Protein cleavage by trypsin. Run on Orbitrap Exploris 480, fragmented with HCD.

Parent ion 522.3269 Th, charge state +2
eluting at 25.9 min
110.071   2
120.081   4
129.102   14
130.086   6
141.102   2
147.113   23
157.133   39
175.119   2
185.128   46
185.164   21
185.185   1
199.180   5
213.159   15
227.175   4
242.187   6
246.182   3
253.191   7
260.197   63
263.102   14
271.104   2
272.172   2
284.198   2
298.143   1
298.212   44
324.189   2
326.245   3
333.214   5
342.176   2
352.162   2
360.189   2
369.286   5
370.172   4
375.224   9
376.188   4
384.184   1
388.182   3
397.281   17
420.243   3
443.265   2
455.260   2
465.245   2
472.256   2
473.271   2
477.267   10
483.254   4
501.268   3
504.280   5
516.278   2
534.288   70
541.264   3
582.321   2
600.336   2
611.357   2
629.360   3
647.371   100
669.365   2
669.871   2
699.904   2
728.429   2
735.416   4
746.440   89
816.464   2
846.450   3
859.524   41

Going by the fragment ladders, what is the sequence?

The 2+ precursor at m/z 522.3269 corresponds to a neutral mass of 1042.639 Da.

Here is the y series, read from the C-terminus and starting from water plus a proton (19.018):
y1 147.113: +128.095 = K
y2 246.182: +99.069 = V
y3 333.214: +87.032 = S
y4 420.243: +87.029 = S
y5 477.267: +57.024 = G
y6 534.288: +57.021 = G
y7 647.371: +113.083 = L/I
y8 746.440: +99.069 = V
y9 859.524: +113.084 = L/I
Last y ion to MH+: 184.12 = a gap, perhaps A + L/I

Stepping through the b ions from the N-terminus, beginning from a proton (1.007):
b2 185.128: +184.121 = a gap, perhaps A + L/I
b3 298.212: +113.084 = L/I
b4 397.281: +99.069 = V

So far the sequence reads {184.121}LVLGGSSVK, with masses in place of the unread parts. L is written for L/I.

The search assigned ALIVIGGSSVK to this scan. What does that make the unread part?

184.121: AL, 184.121 by calculation
Calculated mass 1042.639 Da; observed 1042.639 Da.

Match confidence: very high, 99%
Ion assignments: 647.37 [y7]; 746.44 [y8]; 534.29 [y6]; 185.13 [b2]; 298.21 [b3]; 859.52 [y9]; 157.13 [a2]; 147.11 [y1]; 185.16 [internal IV-CO]; 397.28 [b4]; 213.16 [internal IV]; 129.10 [y1-H2O]; 477.27 [y5]; 130.09 [y1-NH3]; 369.29 [a4]; 333.21 [y3]; 199.18 [internal LI-CO]; 227.18 [internal LI]; 246.18 [y2]; 420.24 [y4]; 629.36 [y7-H2O]; 326.25 [internal LIV]; 324.19 [y7 2+]; 728.43 [y8-H2O]; 516.28 [y6-H2O]